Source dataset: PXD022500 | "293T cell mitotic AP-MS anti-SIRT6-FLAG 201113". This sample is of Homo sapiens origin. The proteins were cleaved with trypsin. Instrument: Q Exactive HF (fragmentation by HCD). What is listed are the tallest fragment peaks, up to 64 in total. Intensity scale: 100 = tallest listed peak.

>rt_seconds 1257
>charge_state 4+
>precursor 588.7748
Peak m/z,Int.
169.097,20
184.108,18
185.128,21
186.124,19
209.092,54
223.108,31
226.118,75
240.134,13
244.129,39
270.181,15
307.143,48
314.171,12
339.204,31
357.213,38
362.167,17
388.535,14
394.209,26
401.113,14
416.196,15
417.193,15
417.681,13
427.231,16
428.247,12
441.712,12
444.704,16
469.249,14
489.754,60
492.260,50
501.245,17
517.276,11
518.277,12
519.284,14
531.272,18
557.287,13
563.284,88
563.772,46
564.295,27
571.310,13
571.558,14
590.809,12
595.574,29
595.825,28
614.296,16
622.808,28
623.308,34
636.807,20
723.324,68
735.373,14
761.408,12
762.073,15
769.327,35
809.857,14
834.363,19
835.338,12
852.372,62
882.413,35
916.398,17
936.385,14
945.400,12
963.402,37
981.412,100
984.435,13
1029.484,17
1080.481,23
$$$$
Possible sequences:
  DKLAELHGNM[Oxidation]FVEEC[Carbamidomethyl]AK[Carbamidomethyl]C[Carbamidomethyl]K - fairly confident, 90%
Chemical formula: C98H158N28O33S3
Error: -0.3 ppm
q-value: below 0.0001
Protein match: NAD-dependent protein deacylase sirtuin-6 (SIRT6, Q8N6T7)
Position in protein: 127-145
Order not fixed by the main ion series: D1-K2, L6-N9, M10-F11, C15-A16, C18-K19
Identified fragments: 307.143 [y2], 492.260 [y3], 723.324 [y5], 362.167 [y5++], 852.372 [y6], 981.412 [y7], 1080.481 [y8], 244.129 [b2], 357.213 [b3], 428.247 [b4], 557.287 [b5], 489.754 [b9++], 636.807 [b11++], 834.363 [y6-H2O], 835.338 [y6-NH3], 417.681 [y6-H2O++], 963.402 [y7-H2O], 226.118 [b2-H2O], 339.204 [b3-H2O], 185.128 [int(LA)], 314.171 [int(LAE)], 417.193 [int(C[Carbamidomethyl]AK[Carbamidomethyl])]